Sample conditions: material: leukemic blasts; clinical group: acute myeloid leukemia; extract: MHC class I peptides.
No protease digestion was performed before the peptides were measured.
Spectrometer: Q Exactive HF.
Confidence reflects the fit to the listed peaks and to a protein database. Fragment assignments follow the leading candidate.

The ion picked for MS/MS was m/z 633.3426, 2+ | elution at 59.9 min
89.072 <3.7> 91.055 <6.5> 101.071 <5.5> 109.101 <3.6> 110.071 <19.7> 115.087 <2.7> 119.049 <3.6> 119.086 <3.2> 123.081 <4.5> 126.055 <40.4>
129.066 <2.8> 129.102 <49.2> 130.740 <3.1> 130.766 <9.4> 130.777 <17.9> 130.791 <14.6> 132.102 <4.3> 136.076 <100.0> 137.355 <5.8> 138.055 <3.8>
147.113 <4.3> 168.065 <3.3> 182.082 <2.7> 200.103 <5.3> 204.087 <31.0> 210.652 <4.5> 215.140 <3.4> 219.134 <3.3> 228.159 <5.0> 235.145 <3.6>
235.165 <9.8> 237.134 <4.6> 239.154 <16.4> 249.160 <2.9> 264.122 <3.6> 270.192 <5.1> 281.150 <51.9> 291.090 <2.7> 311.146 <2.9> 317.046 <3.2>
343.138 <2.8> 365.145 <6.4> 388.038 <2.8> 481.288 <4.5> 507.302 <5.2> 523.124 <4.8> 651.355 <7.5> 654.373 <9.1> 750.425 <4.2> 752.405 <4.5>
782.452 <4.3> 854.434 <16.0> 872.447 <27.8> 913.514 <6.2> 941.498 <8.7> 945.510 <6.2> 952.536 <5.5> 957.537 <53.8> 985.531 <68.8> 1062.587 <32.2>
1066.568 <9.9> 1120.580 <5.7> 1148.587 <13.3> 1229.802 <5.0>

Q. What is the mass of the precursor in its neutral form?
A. A neutral mass of 1264.671 Da follows from (m/z − 1.00728) × 2.

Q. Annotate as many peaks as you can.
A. y2 +YV at 281.150, y6 at 752.405, y9 +ARS at 1066.568, b2 +QA at 200.103, b8 at 872.447, b9 +L at 985.531, b10 +Y at 1148.587, y10-NH3 at 1120.580, b8-H2O at 854.434, a1 at 101.071, a9 at 957.537, Y immonium at 136.076

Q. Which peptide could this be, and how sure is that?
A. QAARSARMLYV
Assignment confidence: firm, 99%

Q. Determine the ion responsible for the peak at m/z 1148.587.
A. Identity of m/z 1148.587: b10 - the first 10 residues (QAARSARMLY), charge 1+.

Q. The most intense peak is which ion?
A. The peak at m/z 136.076 belongs to Y immonium, i.e. the immonium ion of tyrosine.

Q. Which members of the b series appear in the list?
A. b2, b8, b9 and b10.